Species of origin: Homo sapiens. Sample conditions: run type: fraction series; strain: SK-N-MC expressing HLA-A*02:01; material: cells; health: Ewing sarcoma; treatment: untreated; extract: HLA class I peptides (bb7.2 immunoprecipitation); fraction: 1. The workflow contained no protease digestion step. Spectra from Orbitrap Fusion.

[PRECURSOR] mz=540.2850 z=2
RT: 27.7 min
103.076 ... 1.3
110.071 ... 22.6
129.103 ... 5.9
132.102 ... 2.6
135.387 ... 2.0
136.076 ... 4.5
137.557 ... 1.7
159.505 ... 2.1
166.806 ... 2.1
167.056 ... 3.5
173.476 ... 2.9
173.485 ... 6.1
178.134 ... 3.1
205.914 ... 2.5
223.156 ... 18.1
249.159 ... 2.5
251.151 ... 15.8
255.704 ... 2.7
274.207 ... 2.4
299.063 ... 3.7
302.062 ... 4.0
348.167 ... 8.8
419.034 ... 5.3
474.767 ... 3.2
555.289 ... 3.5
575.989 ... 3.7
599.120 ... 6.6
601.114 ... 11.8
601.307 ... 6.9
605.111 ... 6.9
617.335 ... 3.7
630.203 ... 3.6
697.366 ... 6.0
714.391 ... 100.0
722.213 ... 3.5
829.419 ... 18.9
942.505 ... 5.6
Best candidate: HLDPSQRNL [near certain]
Molecular formula: C45H74N16O15; Monoisotopic mass: 1078.5520 Da; Mass error: +3.2 ppm; Matched intensity: 65%; Bond coverage: 5 of 8; Taxon: Homo sapiens
Peak assignments: imm. H (110.071); y1+ (132.102); a2+ (223.156); b2+ (251.151); b3-H2O+ (348.167); y5+ (617.335); y6-NH3+ (697.366); y6+ (714.391); y7+ (829.419); y8+ (942.505)